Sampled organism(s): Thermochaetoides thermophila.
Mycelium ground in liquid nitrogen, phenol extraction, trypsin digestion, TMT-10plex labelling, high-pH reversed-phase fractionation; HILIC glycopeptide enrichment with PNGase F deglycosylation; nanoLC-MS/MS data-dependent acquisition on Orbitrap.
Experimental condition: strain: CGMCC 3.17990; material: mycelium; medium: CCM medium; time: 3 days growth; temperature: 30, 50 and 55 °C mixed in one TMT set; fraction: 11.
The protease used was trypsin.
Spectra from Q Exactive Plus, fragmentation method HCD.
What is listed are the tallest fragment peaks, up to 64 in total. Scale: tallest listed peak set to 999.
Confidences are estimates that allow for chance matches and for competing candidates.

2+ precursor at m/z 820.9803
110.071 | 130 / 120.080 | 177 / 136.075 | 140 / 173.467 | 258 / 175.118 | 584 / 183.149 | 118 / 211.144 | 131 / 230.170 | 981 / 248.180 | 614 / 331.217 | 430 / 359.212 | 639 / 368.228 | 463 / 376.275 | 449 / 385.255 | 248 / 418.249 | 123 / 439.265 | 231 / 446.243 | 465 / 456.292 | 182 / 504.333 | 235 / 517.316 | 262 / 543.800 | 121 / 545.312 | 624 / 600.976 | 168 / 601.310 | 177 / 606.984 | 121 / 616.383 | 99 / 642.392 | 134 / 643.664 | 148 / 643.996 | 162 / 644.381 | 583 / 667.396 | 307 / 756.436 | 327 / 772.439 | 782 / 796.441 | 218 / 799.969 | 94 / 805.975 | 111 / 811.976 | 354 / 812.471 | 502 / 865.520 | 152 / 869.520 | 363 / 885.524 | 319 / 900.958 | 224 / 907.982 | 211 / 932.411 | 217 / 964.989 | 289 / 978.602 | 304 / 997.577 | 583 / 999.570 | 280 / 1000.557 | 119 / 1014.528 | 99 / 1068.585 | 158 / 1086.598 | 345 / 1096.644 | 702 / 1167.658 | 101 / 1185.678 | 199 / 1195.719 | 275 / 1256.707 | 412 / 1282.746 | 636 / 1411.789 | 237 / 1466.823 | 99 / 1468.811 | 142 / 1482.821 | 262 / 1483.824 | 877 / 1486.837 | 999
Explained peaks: 175.118 is y1, 385.255 is y3, 456.292 is y4, 642.392 is y6, 756.436 is y7, 869.520 is y8, 997.577 is y9, 1096.644 is y10, 1195.719 is y11, 1282.746 is y12, 359.212 is b1, 446.243 is b2, 545.312 is b3, 644.381 is b4, 772.439 is b5, 885.524 is b6, 999.570 is b7, 1086.598 is b8, 1256.707 is b10, 368.228 is y3-17, 439.265 is y4-17, 1068.585 is b8-18, 1167.658 is b9-18, 331.217 is a1, 418.249 is a2, 517.316 is a3, 616.383 is a4, 811.976 is precursor-18^2+, 812.471 is precursor-17^2+, 183.149 is internal-PL-28, 211.144 is internal-PL, 230.170 is cleaved tag
Best hit: [+229.1629]-ESVVQINSVAPLR, 99%
Molecular formula: C69[13C]4H126N19[15N]O22
Error: +0.0 ppm
Source protein: Putative COP9 signalosome protein (CTHT_0059120, G0SD66)
Protein positions: 153-165
Organism: Chaetomium thermophilum
Order taken from the database: P11-L12